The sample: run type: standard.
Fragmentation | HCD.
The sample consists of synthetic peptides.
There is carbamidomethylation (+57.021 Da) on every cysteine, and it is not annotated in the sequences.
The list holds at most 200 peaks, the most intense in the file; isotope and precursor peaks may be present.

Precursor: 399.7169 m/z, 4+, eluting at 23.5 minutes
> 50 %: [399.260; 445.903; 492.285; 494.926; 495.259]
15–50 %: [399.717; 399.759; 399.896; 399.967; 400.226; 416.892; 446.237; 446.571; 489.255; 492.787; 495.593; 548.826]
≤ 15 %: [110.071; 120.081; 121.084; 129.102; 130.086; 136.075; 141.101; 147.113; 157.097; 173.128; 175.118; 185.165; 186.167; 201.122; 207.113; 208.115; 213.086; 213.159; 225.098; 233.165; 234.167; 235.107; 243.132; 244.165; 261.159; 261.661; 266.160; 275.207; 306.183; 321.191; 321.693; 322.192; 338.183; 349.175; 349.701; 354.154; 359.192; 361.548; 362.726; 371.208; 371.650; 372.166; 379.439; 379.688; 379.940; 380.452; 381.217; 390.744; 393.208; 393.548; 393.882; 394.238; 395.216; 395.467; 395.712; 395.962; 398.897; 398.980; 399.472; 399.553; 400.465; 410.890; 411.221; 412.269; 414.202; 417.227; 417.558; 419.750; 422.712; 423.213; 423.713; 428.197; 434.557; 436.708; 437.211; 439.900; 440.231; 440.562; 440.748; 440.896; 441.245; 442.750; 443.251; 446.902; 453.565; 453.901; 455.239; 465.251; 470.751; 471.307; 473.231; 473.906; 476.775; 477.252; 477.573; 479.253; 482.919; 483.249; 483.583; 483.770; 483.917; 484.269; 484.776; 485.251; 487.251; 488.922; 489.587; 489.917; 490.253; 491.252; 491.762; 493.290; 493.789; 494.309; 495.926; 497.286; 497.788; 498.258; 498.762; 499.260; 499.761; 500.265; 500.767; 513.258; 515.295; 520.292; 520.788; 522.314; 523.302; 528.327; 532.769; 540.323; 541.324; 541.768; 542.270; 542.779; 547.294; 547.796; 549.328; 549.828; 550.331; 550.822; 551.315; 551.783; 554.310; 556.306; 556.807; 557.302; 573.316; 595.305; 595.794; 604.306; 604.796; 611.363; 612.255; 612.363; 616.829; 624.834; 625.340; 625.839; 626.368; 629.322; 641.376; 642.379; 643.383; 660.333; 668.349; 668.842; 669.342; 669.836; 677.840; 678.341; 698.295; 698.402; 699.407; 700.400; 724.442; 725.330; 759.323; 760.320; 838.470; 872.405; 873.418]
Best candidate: LFSHLCNLAQHKK (secure)
PTMs: only the fixed ones; Precursor mass error: -1.1 ppm; Explained intensity: 49%; Bond coverage: 12 of 12; Measured neutral mass: 1594.838 Da; Order taken from the database: none
Annotation:
- y1, 147.113
- y2, 275.207
- y3, 412.269
- y4, 540.323
- y5, 611.363
- y5²⁺, 306.183
- y6, 724.442
- y6²⁺, 362.726
- y7²⁺, 419.750
- y8²⁺, 499.761
- y9²⁺, 556.306
- y9³⁺, 371.208
- y10²⁺, 624.834
- y10³⁺, 416.892
- y11²⁺, 668.349
- y11³⁺, 445.903
- y12³⁺, 494.926
- b2, 261.159
- b4, 485.251
- b4²⁺, 243.132
- b6²⁺, 379.688
- b7, 872.405
- b7²⁺, 436.708
- y1-H2O, 129.102
- y1-NH3, 130.086
- y4-H2O, 522.314
- y4-NH3, 523.302
- y9-NH3²⁺, 547.796
- b7-NH3²⁺, 428.197
- a2, 233.165
- p-H2O⁴⁺, 395.216
- p-NH3⁴⁺, 395.467
- p⁴⁺, 399.717
- internal FS-CO, 207.113
- internal SH, 225.098
- internal FS, 235.107
- internal HK, 266.160
- internal SHL, 338.183
- internal FSH-H2O, 354.154
- internal FSH, 372.166
- imm. H, 110.071
- imm. F, 120.081
- imm. F iso1, 121.084
- internal FS-CO iso1, 208.115
- a2 iso1, 234.167
- p⁴⁺ iso1, 399.967
- y10³⁺ iso1, 417.227
- y10³⁺ iso2, 417.558
- b7²⁺ iso1, 437.211
- y11³⁺ iso1, 446.237
- y11³⁺ iso2, 446.571
- y11³⁺ iso3, 446.902
- y12³⁺ iso1, 495.259
- y12³⁺ iso2, 495.593
- y12³⁺ iso3, 495.926
- y8²⁺ iso1, 500.265
- y8²⁺ iso2, 500.767
- y4 iso1, 541.324
- y9²⁺ iso1, 556.807
- y5 iso1, 612.363
- y10²⁺ iso1, 625.340
- y10²⁺ iso2, 625.839